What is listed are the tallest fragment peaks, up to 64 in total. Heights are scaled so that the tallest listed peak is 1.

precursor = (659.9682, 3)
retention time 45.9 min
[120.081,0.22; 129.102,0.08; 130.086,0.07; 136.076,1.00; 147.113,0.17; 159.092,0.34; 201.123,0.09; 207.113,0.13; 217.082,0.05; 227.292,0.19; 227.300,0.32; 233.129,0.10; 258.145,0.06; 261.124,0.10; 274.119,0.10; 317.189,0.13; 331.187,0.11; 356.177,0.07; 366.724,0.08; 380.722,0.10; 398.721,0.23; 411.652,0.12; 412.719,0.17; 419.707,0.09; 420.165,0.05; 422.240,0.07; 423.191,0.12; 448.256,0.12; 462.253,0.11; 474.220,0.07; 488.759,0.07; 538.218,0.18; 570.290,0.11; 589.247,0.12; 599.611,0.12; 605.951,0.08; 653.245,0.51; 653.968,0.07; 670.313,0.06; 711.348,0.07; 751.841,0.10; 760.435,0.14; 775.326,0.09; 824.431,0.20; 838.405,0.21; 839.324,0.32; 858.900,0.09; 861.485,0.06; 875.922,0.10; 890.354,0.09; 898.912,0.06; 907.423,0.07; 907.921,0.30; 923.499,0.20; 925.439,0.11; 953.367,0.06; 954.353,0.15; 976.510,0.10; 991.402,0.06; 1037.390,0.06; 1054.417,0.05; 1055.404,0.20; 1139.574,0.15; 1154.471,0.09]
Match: YPIEHGIITN(deam)WDDM(ox)EK
Est. probability: 0.98
Alternative assignments: none in contention
Elemental formula: C88H128N20O30S
Precursor mass error: +0.1 ppm
Matched intensity: 57%
Bond coverage: 9 of 15
Neutral mass: 1976.883 Da
Order not shown by the fragments: I3-I8, M14-E15
Peak annotations: 129.102 is y1-H2O | 130.086 is y1-NH3 | 136.076 is immonium Y | 147.113 is y1 | 159.092 is immonium W | 217.082 is internal TN(deam) | 233.129 is a2 | 258.145 is y2-H2O | 261.124 is b2 | 411.652 is y6-NH3++ | 420.165 is y6++ | 423.191 is y3 | 462.253 is b8++ | 474.220 is y4-CH4SO | 538.218 is y4 | 570.290 is b10++ | 589.247 is y5-CH4SO | 653.245 is y5 | 653.968 is prec-H2O+++ | 775.326 is y6-CH4SO | 839.324 is y6 | 875.922 is y15-CH4SO++ | 890.354 is y7-CH4SO | 898.912 is y15-H2O++ | 907.921 is y15++ | 923.499 is b8 | 954.353 is y7 | 991.402 is y8-CH4SO | 1037.390 is y8-H2O | 1055.404 is y8 | 1139.574 is b10

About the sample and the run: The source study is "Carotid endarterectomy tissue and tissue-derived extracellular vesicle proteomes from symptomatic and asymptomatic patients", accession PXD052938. The sample originates from Homo sapiens. The sample was digested using trypsin. The spectra come from Orbitrap Exploris 480, and fragmentation was by HCD.